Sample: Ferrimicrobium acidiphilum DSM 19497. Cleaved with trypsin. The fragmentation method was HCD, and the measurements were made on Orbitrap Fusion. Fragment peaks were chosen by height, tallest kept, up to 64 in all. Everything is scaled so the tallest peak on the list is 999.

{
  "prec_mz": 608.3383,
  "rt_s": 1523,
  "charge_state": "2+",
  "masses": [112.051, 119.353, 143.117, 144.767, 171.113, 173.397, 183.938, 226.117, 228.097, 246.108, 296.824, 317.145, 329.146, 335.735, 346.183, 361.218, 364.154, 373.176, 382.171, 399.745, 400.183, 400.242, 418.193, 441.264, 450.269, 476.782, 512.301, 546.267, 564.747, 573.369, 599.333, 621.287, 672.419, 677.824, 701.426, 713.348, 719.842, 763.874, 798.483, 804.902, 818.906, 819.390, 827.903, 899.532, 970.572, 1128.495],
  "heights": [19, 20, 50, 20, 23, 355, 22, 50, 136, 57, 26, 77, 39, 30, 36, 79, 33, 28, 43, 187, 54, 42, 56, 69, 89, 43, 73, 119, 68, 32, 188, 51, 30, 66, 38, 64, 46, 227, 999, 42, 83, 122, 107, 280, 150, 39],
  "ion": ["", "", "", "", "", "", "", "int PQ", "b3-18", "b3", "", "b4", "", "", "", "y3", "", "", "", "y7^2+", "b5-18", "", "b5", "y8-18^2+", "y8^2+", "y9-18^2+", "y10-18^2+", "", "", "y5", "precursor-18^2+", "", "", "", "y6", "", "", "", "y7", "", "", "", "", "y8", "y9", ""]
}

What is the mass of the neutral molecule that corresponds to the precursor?
The expression (m/z − 1.00728) × 2 evaluates to 1214.662 Da.

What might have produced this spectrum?
1. SSAATPQLVSVR (prob. 99%)

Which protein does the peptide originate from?
Ribonuclease J 1 (rnjA, A0A0D8FVU2), residues 3 to 14.

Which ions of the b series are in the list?
b3, b4 and b5.